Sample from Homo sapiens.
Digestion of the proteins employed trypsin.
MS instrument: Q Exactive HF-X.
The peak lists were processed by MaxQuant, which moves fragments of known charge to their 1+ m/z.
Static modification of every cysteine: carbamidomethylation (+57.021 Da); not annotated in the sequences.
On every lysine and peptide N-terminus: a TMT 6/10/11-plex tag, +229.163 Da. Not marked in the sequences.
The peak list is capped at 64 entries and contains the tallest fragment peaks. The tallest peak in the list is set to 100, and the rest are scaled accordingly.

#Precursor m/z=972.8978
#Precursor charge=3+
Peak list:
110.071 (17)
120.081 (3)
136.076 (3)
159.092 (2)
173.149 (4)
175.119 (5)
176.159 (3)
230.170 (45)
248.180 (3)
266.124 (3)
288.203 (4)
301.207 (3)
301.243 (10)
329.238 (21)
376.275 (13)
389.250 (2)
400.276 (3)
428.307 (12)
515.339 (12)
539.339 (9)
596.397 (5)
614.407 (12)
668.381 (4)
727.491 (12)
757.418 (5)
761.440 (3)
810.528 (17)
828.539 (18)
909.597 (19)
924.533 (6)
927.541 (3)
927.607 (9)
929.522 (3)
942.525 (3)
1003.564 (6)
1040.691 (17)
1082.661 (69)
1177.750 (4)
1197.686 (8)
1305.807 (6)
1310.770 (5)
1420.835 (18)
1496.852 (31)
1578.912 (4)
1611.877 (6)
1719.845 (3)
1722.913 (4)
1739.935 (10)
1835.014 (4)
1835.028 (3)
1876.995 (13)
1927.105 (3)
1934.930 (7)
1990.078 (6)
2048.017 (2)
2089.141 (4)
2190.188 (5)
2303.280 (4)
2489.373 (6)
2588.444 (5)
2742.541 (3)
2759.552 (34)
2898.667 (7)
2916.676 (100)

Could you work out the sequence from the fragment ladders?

The precursor ion (m/z 972.8978, charge 3+) has a neutral mass of 2915.672 Da.

Take water plus a proton (19.018) as the start and read the y series from the C-terminus:
y1 376.275: +357.257 = K(+229.16)
y2 539.339: +163.064 = Y
y3 668.381: +129.042 = E
y5 1082.661: +414.280 = perhaps G + K(+229.16) (order unknown)
y6 1197.686: +115.025 = possibly D
y7 1310.770: +113.084 = L/I
y8 1496.852: +186.082 = W
y9 1611.877: +115.025 = D
y10 1739.935: +128.058 = Q
y11 1876.995: +137.060 = H
y12 1990.078: +113.083 = L/I
y13 2089.141: +99.063 = V
y14 2190.188: +101.047 = T
y15 2303.280: +113.092 = L/I
y ion 2489.373: +186.093 = perhaps W, or S + V (order unknown)
y ion 2588.444: +99.071 = V
What remains between the final y ion and the whole peptide (MH+)? 328.23 = V with the terminal +229.16

b series | from N-terminus | start H+ (1.007):
b1 329.238: +328.231 = V with the terminal +229.16
b2 428.307: +99.069 = V
b3 515.339: +87.032 = S
b4 614.407: +99.068 = V
b5 727.491: +113.084 = L/I
b6 828.539: +101.048 = T
b7 927.607: +99.068 = V
b8 1040.691: +113.084 = L/I
b9 1177.750: +137.059 = H
b10 1305.807: +128.057 = Q
b11 1420.835: +115.028 = D
b ion 1835.028: +414.193 = a gap that this step does not resolve

So far the sequence reads VVSVLTVLHQDWL[115.025 Da][414.280 Da]EYK, with masses in place of the unread parts. Read L as L or I.

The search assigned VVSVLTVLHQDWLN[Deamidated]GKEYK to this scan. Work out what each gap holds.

N[Deamidated] weighs 115.027, for the gap of 115.025.
GK[TMT6plex] weighs 414.279, for the gap of 414.280.
The whole peptide comes to 2915.673 Da, against 2915.672 measured.

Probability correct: 99%
Assigned peaks: {"p": 2916.676, "y5": 1082.661, "intact tag": 230.170, "y8": 1496.852, "b1": 329.238, "b7-H2O": 909.597, "b6": 828.539, "b11": 1420.835, "b6-H2O": 810.528, "b8": 1040.691, "immonium H": 110.071, "y1": 376.275, "y11": 1876.995, "b5": 727.491, "b2": 428.307, "b4": 614.407, "b3": 515.339, "a1": 301.243, "y10": 1739.935, "y2": 539.339, "b7": 927.607, "y6": 1197.686, "y9": 1611.877, "y12": 1990.078, "y17": 2489.373, "b10": 1305.807, "y18": 2588.444, "y14": 2190.188, "y7": 1310.770, "b4-H2O": 596.397, "y10-NH3": 1722.913, "y15": 2303.280, "y13": 2089.141, "b9": 1177.750, "y3": 668.381, "immonium Y": 136.076, "int. HQ": 266.124, "b14": 1835.028, "immonium W": 159.092}